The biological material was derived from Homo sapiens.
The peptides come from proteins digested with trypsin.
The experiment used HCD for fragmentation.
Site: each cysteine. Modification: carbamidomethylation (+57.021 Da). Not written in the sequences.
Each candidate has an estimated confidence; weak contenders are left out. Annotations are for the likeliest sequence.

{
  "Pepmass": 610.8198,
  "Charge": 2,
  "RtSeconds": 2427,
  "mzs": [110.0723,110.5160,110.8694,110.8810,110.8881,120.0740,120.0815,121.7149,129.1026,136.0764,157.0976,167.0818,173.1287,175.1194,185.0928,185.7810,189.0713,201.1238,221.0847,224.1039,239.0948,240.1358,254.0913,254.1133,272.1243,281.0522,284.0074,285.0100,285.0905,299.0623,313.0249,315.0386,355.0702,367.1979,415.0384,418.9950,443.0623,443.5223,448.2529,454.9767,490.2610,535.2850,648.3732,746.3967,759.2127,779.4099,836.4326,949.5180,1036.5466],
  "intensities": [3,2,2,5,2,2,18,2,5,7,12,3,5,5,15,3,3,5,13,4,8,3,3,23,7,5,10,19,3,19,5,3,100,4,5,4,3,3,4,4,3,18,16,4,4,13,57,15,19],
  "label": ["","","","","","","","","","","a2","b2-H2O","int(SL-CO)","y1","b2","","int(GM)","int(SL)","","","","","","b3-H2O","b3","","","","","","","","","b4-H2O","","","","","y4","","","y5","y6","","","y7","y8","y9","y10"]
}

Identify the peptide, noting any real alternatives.
SPSLGMLSTATR
Probability correct: 0.99

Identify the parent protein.
Genetic suppressor element 1 (GSE1, Q14687), residues 10 to 21.

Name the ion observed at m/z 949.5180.
mz=949.5180; ion=y9; description=the last 9 residues (LGMLSTATR), charge 1+

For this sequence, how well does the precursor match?
Theoretical m/z = 610.8188, thus error = +1.6 ppm.

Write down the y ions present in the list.
y1, y4, y5, y6, y7, y8, y9 and y10.